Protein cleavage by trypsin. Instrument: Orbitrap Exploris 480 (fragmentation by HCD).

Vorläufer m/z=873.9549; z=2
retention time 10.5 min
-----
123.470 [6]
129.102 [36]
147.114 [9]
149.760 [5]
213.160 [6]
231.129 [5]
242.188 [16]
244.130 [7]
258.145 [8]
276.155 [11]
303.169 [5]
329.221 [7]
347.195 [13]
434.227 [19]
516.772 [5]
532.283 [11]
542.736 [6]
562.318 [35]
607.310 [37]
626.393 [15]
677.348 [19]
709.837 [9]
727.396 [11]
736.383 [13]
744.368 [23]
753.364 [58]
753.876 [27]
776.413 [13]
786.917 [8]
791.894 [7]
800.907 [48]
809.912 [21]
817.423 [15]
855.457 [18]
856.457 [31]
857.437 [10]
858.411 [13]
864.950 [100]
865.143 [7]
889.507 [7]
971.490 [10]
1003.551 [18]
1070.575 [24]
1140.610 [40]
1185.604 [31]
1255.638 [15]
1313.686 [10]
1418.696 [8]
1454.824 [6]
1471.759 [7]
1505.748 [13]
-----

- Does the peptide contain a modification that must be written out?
  No, there is none to report.

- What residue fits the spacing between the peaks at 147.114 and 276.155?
  The distance between the peaks is 129.041, which fits the residue mass of glutamate (E), 129.043.

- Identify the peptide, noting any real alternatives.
  LKSYDHNLVDKSAEK
Conf.: 99%

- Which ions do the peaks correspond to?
  147.11 (y1), 276.16 (y2), 347.20 (y3), 434.23 (y4), 562.32 (y5), 677.35 (y6), 776.41 (y7), 889.51 (y8), 1003.55 (y9), 1140.61 (y10), 1255.64 (y11), 1418.70 (y12), 709.84 (y12(2+)), 1505.75 (y13), 753.36 (y13(2+)), 817.42 (y14(2+)), 242.19 (b2), 329.22 (b3), 607.31 (b5), 744.37 (b6), 858.41 (b7), 971.49 (b8), 1070.58 (b9), 1185.60 (b10), 1313.69 (b11), 1471.76 (b13), 736.38 (b13(2+)), 800.91 (b14(2+)), 129.10 (y1-18), 258.15 (y2-18), 791.89 (b14-18(2+)), 864.95 (precursor-18(2+)), 213.16 (LV internal), 244.13 (DK internal)

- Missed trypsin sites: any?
  Cleavage did not occur after K2 and K11; the total is 2.